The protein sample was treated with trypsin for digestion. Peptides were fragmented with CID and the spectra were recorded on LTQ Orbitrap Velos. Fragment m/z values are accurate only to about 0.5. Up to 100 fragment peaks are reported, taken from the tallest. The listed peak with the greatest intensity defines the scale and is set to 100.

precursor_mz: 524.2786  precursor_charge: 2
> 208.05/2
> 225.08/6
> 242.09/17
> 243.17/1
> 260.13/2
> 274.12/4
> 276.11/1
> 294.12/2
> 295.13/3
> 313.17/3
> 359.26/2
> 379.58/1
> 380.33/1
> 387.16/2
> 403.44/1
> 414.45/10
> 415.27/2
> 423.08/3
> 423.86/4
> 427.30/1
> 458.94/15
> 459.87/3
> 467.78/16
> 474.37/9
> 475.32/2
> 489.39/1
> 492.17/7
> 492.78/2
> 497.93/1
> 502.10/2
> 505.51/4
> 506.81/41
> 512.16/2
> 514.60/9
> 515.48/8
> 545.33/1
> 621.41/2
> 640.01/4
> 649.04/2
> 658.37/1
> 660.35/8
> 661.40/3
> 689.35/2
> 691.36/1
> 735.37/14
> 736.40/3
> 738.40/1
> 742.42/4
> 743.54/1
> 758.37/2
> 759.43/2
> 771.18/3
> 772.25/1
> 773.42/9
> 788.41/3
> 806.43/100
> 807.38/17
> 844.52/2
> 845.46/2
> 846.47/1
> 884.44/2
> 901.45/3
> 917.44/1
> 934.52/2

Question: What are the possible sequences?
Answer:
* IQANM[Oxidation]DVIK 0.99

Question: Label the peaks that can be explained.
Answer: 260.13 is y(2)+, 359.26 is y(3)+, 474.37 is y(4)+, 735.37 is y(6)+, 806.43 is y(7)+, 934.52 is y(8)+, 467.78 is y(8)++, 242.09 is b(2)+, 313.17 is b(3)+, 901.45 is b(8)+, 458.94 is y(8)-H2O++, 225.08 is b(2)-NH3+, 295.13 is b(3)-H2O+, 475.32 is y(4)+ 13C, 736.40 is y(6)+ 13C, 807.38 is y(7)+ 13C

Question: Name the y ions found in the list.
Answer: y2, y3, y4, y6, y7 and y8.

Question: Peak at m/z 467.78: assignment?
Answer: Assignment for m/z 467.78: y(8)++, i.e. the last 8 residues (QANMDVIK), charge 2+.

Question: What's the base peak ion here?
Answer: m/z 806.43 is y(7)+: the last 7 residues (ANMDVIK), charge 1+.